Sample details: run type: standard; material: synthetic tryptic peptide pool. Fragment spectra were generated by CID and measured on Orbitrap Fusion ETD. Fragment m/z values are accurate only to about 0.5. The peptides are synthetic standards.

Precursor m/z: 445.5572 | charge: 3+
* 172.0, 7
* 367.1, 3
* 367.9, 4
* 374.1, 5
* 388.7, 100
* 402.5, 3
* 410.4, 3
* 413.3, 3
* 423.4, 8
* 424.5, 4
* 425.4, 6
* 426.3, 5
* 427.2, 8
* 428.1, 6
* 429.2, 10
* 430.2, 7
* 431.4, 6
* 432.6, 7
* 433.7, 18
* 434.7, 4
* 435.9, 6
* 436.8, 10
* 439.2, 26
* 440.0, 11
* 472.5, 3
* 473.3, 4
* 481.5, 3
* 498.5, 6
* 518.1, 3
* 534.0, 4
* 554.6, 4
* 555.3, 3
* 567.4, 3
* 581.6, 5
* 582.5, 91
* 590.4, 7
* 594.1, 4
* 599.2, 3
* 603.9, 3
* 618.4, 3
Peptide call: GNPAGHAEQVQAR (0.99)
Calculated monoisotopic mass: 1333.6487 Da
Error: +0.8 ppm
Explained intensity: 50%
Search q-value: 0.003
Termini: one end was not made by the enzyme
Order taken from the database: G1-N2, P3-Q9, Q11-R13
Fragment assignments:
y3 374.1
y4 473.3
y11 2+ 582.5
y11 3+ 388.7
b2 172.0